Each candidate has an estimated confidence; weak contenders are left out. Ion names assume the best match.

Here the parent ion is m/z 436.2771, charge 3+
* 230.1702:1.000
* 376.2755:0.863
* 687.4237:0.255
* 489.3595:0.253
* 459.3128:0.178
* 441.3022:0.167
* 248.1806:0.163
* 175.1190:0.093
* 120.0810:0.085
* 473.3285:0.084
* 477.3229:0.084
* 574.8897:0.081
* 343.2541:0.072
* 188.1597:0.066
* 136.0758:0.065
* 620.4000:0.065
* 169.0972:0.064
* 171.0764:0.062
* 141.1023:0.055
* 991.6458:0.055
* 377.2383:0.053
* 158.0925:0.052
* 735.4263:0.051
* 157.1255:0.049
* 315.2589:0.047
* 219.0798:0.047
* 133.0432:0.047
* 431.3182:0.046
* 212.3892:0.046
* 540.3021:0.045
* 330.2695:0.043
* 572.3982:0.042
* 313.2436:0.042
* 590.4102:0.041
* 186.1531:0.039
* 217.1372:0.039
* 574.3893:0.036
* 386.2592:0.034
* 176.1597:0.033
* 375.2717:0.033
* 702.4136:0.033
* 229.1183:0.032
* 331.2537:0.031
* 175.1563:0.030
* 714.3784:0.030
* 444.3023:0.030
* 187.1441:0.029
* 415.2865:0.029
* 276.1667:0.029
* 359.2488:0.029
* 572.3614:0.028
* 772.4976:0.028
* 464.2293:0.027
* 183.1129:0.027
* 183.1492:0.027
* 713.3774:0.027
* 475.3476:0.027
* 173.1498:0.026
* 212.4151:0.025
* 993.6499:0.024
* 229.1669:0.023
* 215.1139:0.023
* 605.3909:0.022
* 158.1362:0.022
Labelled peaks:
376.2755 y1+
489.3595 y2+
620.4000 y3+
735.4263 y4+
459.3128 b2+
572.3982 b3+
687.4237 b4+
359.2488 y1-NH3+
441.3022 b2-H2O+
330.2695 a1+
431.3182 a2+
230.1702 cleaved tag
Likeliest peptide: K(+229.16)TLDMIK(+229.16)
Match probability: 80%
Competing matches: something unlisted [20%]
Measured neutral mass: 1305.809 Da

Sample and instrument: The sample was prepared from Mus musculus. Sample details: material: liver. The peptides come from proteins digested with trypsin. Note that the instrument was Q Exactive HF.